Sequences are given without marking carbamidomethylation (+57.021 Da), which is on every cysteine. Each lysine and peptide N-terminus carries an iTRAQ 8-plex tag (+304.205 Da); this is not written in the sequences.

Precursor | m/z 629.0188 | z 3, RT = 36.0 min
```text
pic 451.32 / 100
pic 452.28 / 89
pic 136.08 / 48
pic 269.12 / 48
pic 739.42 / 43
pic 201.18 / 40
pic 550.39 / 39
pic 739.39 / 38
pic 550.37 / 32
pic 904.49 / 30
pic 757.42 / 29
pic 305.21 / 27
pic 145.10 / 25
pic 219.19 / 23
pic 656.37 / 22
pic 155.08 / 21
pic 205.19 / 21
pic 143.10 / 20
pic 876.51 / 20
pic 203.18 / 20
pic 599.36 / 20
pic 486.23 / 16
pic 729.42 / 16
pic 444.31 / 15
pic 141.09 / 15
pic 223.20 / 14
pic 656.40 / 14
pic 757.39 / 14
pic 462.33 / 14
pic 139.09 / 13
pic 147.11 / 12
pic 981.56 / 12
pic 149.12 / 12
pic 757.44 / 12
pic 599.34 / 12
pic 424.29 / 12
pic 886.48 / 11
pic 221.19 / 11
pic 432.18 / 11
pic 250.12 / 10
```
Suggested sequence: FFGTFPGNYVK - 0.99
PTMs: only the fixed ones | Molecular formula: C78[13C]14H133N19[15N]2O21 | Share of listed intensity explained: 56% | Bond coverage: 6 of 10 | Source protein: Sorbin and SH3 domain containing 2 (SORBS2, A0ABI7X4B2) | Location: 1492-1502 | Taxon: Felis catus | Measured neutral mass: 1884.035 Da | Order not fixed by the main ion series: F2-G3, P6-Y9
Matched peaks:
```text
pic 451.32 / 100 y1
pic 452.28 / 89 b1
pic 136.08 / 48 immonium Y
pic 269.12 / 48 int(PGN)
pic 739.42 / 43 b4-H2O
pic 201.18 / 40 n/a
pic 550.39 / 39 y2
pic 739.39 / 38 n/a
pic 550.37 / 32 n/a
pic 904.49 / 30 b5
pic 757.42 / 29 b4
pic 305.21 / 27 intact tag
pic 145.10 / 25 n/a
pic 219.19 / 23 n/a
pic 656.37 / 22 b3
pic 155.08 / 21 int(PG)
pic 205.19 / 21 n/a
pic 143.10 / 20 n/a
pic 876.51 / 20 n/a
pic 203.18 / 20 n/a
pic 599.36 / 20 n/a
pic 486.23 / 16 n/a
pic 729.42 / 16 a4
pic 444.31 / 15 n/a
pic 141.09 / 15 n/a
pic 223.20 / 14 n/a
pic 656.40 / 14 n/a
pic 757.39 / 14 n/a
pic 462.33 / 14 n/a
pic 139.09 / 13 n/a
pic 147.11 / 12 n/a
pic 981.56 / 12 y6
pic 149.12 / 12 n/a
pic 757.44 / 12 n/a
pic 599.34 / 12 n/a
pic 424.29 / 12 a1
pic 886.48 / 11 b5-H2O
pic 221.19 / 11 n/a
pic 432.18 / 11 int(PGNY)
pic 250.12 / 10 n/a
```

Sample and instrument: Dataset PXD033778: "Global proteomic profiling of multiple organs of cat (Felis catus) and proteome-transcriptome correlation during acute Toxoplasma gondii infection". organism=Felis catus. Experimental condition: time: 7 days post-infection. enzyme=trypsin. Data acquired on TripleTOF 5600.